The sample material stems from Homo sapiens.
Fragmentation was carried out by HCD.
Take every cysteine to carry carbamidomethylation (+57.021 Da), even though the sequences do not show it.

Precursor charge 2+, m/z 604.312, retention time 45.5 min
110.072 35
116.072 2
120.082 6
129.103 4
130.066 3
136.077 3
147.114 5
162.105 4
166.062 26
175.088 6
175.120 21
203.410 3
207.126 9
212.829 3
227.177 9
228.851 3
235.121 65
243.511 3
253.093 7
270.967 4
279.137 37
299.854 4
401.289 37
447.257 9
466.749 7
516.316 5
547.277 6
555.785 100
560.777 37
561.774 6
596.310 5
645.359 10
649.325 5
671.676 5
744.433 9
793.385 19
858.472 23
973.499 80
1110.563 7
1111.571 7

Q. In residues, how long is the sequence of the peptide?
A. 10 residues.

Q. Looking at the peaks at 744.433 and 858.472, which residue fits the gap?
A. The spacing of 114.039 matches asparagine (N), whose residue mass is 114.043.

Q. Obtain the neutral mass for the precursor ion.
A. 1206.609 Da = 2 × (m/z − 1.00728).

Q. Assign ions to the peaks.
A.
ion	m/z
y1+ +R	175.12
y3+ +LI	401.29
y4+ +D	516.32
y5+ +E	645.36
y6+ +V	744.43
y7+ +N	858.47
y8+ +D	973.50
y9+ +H	1110.56
y9++	555.79
b2+ +PH	235.12
y9-NH3++	547.28
a2+	207.13
int LI	227.18
int HD	253.09
imm. H	110.07
y9+ 13C	1111.57

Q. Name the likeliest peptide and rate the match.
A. PHDNVEDLIR
Confidence: 99%

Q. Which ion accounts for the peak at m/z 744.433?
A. Peak m/z 744.433 -> y6+: the last 6 residues (VEDLIR), charge 1+.

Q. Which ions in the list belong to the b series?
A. b2.

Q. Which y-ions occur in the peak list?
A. y1, y3, y4, y5, y6, y7, y8 and y9.